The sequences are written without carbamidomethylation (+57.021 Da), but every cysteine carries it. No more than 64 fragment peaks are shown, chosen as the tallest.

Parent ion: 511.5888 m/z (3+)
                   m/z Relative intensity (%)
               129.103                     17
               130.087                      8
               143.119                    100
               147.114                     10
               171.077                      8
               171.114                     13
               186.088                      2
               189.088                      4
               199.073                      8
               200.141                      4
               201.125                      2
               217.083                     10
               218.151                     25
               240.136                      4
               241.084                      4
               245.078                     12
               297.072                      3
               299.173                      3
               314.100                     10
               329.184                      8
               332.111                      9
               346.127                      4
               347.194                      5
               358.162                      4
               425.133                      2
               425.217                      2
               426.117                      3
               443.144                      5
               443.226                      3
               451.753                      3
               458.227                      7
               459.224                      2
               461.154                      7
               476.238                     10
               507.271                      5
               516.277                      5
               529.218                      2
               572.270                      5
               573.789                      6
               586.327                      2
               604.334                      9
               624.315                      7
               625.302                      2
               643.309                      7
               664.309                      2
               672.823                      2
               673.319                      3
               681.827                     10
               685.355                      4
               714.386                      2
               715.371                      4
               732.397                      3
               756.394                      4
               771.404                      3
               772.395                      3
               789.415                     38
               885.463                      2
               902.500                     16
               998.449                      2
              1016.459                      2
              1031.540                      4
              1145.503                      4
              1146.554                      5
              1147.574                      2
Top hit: GLN[Deamidated]TDELGQKEEAK 99%
Mods: deamidation on N3
Calculated monoisotopic mass: 1531.7366 Da
Share of listed intensity explained: 84%
Species: Homo sapiens
Annotation: 129.103 y1-H2O, 130.087 y1-NH3, 143.119 a2, 147.114 y1, 171.114 b2, 186.088 GQ internal, 189.088 N[Deamidated]T-CO internal, 199.073 N[Deamidated]T-H2O internal, 200.141 y2-H2O, 201.125 y2-NH3, 217.083 N[Deamidated]T internal, 218.151 y2, 245.078 DE internal, 299.173 LGQ internal, 314.100 N[Deamidated]TD-H2O internal, 329.184 y3-H2O, 332.111 N[Deamidated]TD internal, 346.127 TDE internal, 347.194 y3, 358.162 DEL internal, 443.226 GQKE internal, 451.753 y8 2+, 458.227 y4-H2O, 461.154 N[Deamidated]TDE internal, 476.238 y4, 507.271 y9-H2O 2+, 516.277 y9 2+, 573.789 y10 2+, 586.327 y5-H2O, 604.334 y5, 624.315 y11 2+, 672.823 y12-H2O 2+, 673.319 y12-NH3 2+, 681.827 y12 2+, 714.386 y6-H2O, 715.371 y6-NH3, 732.397 y6, 771.404 y7-H2O, 772.395 y7-NH3, 789.415 y7, 902.500 y8, 1031.540 y9

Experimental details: Species of origin: Homo sapiens. Protease for the digest: trypsin. Fragmentation type: HCD.